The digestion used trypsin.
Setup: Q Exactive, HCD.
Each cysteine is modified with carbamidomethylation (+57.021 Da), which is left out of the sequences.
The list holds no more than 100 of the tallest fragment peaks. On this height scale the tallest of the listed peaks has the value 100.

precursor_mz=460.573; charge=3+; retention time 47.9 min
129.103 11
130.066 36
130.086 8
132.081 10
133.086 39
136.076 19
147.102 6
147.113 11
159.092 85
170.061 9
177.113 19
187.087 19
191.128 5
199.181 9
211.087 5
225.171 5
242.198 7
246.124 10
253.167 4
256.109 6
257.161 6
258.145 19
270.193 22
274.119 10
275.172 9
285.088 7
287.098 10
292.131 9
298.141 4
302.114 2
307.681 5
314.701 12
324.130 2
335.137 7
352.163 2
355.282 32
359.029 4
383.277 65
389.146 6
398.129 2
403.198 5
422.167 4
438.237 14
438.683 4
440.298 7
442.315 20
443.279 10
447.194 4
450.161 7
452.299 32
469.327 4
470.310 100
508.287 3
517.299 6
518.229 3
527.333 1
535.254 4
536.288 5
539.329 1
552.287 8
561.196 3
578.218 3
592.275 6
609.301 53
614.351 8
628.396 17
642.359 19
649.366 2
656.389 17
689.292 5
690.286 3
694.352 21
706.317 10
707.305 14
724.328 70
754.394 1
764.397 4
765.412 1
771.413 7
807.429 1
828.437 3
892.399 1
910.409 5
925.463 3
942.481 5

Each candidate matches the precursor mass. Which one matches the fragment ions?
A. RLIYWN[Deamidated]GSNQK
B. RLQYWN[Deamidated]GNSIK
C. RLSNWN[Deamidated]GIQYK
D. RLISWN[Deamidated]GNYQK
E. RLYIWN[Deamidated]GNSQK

Choice D (RLISWN[Deamidated]GNYQK). Matched b and y ions by option: 4 for A, 2 for B, 4 for C, 13 for D and 3 for E.

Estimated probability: 99%
Matched peaks: 129.103 is y1-H2O, 130.086 is y1-NH3, 136.076 is imm. Y, 147.113 is y1, 159.092 is imm. W, 242.198 is a2, 246.124 is int SW-CO, 253.167 is b2-NH3, 256.109 is int SW-H2O, 257.161 is y2-H2O, 258.145 is y2-NH3, 270.193 is b2, 274.119 is int SW, 275.172 is y2, 287.098 is int N[Deamidated]GN, 292.131 is int YQ, 302.114 is int WN[Deamidated], 335.137 is int GNY, 355.282 is a3, 383.277 is b3, 389.146 is int SWN[Deamidated], 438.237 is y3, 442.315 is a4, 447.194 is y7-NH3²⁺, 450.161 is int N[Deamidated]GNY, 452.299 is b4-H2O, 470.310 is b4, 535.254 is y4-NH3, 592.275 is y5-NH3, 609.301 is y5, 628.396 is a5, 656.389 is b5, 707.305 is y6-NH3, 724.328 is y6, 754.394 is b6-NH3, 771.413 is b6, 828.437 is b7, 910.409 is y7, 925.463 is b8-NH3, 942.481 is b8